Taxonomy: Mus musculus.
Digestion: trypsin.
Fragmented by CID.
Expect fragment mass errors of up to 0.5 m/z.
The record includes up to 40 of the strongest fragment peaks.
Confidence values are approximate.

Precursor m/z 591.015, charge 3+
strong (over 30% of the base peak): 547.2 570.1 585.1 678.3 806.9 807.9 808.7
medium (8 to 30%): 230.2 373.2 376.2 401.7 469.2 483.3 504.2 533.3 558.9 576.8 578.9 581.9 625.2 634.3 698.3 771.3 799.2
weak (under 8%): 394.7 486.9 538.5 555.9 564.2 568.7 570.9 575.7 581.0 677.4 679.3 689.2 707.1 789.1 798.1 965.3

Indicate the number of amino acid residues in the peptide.
Residues: 10.

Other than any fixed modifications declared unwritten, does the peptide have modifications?
Yes, the peptide is modified: a TMT 6/10/11-plex tag on the N-terminus, a TMT 6/10/11-plex tag on K1 and a TMT 6/10/11-plex tag on K10.

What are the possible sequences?
[TMT6plex]-K[TMT6plex]ASGYQSSQK[TMT6plex]
Match confidence: very high, 99%
Could also be: -

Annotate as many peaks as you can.
b3^2 373.2
y1 376.2
y5-18^2 394.7
b4^2 401.7
b5^2 483.3
y2 504.2
b6^2 547.2
b7-18^2 581.9
prec-18^3 585.1
b8-18^2 625.2
b8^2 634.3
y4 678.3
y4 M+1 679.3
b9-18^2 689.2
b9^2 698.3

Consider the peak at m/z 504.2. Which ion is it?
m/z 504.2 = y2; the last 2 residues (QK), charge 1+.